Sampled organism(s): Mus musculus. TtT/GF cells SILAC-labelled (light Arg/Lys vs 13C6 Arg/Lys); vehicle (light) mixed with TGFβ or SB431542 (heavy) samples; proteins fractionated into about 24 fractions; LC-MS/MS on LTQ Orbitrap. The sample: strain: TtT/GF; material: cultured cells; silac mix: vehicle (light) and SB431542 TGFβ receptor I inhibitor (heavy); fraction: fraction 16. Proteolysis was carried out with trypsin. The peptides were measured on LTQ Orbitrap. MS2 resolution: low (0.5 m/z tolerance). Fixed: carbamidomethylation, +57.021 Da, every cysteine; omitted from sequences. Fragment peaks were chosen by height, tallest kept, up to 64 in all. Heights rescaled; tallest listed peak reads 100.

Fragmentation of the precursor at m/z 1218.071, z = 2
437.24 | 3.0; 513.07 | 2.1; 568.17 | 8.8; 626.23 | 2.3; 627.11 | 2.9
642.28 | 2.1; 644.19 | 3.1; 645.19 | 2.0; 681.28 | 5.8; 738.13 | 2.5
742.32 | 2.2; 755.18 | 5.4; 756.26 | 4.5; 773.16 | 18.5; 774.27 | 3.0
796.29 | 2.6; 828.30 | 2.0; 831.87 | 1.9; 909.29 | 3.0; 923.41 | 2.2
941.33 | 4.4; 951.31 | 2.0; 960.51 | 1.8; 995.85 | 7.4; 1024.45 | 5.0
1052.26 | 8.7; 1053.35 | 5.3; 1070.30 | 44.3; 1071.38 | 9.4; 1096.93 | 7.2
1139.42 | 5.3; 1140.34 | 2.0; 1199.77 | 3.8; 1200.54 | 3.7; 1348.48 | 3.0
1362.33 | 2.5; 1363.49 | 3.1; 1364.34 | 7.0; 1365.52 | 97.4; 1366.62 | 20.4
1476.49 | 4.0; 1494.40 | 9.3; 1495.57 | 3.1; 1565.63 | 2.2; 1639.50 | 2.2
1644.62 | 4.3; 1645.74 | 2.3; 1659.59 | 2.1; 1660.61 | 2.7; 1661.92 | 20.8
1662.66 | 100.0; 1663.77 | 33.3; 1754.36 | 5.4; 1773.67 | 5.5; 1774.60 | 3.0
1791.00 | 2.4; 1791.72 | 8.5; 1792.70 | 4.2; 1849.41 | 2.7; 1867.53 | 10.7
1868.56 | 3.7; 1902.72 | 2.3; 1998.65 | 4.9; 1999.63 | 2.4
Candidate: IESDAQEPAEPEDDLDIMLGNK[Label:13C(6)] (prob. 99%)
Elemental formula: C95[13C]6H161N25O42S
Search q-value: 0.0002
Measured neutral mass: 2434.127 Da
Assigned peaks: y4 (437.24) | y5 (568.17) | b6-H2O (626.23) | b6-NH3 (627.11) | b6 (644.19) | y6 (681.28) | b7-H2O (755.18) | b7 (773.16) | b7 isotope (774.27) | y7 (796.29) | y8 (909.29) | b9-H2O (923.41) | b9 (941.33) | y18 2+ (995.85) | y9 (1024.45) | b10-H2O (1052.26) | b10 (1070.30) | b10 isotope (1071.38) | y20 2+ (1096.93) | y10 (1139.42) | y10 isotope (1140.34) | y12-NH3 (1348.48) | y12 (1365.52) | y12 isotope (1366.62) | y13-H2O (1476.49) | y13 (1494.40) | y13 isotope (1495.57) | y14 (1565.63) | b15 (1639.50) | y15-H2O (1644.62) | y15-H2O isotope (1645.74) | y15 (1662.66) | y15 isotope (1663.77) | y16-H2O (1773.67) | y16 (1791.72) | y16 isotope (1792.70) | b17 (1867.53) | b17 isotope (1868.56) | y17-NH3 (1902.72) | b18 (1998.65) | b18 isotope (1999.63)